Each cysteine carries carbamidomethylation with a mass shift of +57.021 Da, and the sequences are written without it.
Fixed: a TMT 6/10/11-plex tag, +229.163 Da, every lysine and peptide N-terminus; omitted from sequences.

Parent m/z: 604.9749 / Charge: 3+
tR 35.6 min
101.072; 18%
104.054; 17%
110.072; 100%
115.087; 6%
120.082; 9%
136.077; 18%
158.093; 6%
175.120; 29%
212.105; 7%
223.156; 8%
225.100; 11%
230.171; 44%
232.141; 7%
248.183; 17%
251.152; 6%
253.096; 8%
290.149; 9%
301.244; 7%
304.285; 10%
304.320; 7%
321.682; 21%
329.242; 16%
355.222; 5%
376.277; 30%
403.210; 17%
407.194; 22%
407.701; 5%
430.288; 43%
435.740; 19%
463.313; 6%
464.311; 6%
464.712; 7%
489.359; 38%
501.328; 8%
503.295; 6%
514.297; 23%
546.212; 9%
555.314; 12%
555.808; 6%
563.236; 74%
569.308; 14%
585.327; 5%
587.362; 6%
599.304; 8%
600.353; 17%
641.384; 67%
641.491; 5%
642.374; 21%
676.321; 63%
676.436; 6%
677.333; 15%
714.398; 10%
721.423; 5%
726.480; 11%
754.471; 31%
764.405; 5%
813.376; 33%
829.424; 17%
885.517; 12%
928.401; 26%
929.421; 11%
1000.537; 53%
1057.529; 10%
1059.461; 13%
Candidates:
* VTPNLMDHLCGNGR, probability 99%
Chemical formula: C72[13C]4H126N23[15N]O23S2
Monoisotopic mass: 1811.8974 Da
Precursor error: +3.0 ppm
Explained intensity: 64%
Cleavages seen: 11 of 13
Measured neutral mass: 1811.903 Da
Residues whose order the peaks leave open: P3-N4, G11-N12
Fragment assignments: 175.12 = y1, 232.14 = y2, 403.21 = y4, 563.24 = y5, 676.32 = y6, 813.38 = y7, 407.19 = y7++, 928.40 = y8, 464.71 = y8++, 1059.46 = y9, 329.24 = b1, 430.29 = b2, 641.38 = b4, 754.47 = b5, 885.52 = b6, 1000.54 = b7, 569.31 = b8++, 158.09 = y1-NH3, 546.21 = y5-NH3, 301.24 = a1, 599.30 = precursor-NH3+++, 212.11 = internal PN, 223.16 = internal HL-CO, 225.10 = internal DH-CO, 251.15 = internal HL, 253.10 = internal DH, 104.05 = imm(M), 110.07 = imm(H), 230.17 = intact tag

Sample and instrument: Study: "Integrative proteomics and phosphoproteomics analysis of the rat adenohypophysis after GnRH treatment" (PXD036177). Taxon: Rattus norvegicus. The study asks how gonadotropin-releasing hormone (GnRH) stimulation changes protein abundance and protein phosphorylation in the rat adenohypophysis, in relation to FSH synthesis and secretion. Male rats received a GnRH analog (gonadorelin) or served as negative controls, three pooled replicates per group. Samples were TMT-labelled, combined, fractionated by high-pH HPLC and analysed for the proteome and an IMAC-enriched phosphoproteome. Experimental condition: material: adenohypophysis; multiplexed conditions: negative control and GnRH (gonadorelin) treated. The protein sample was treated with trypsin for digestion. Spectra were recorded on Q Exactive HF using HCD fragmentation.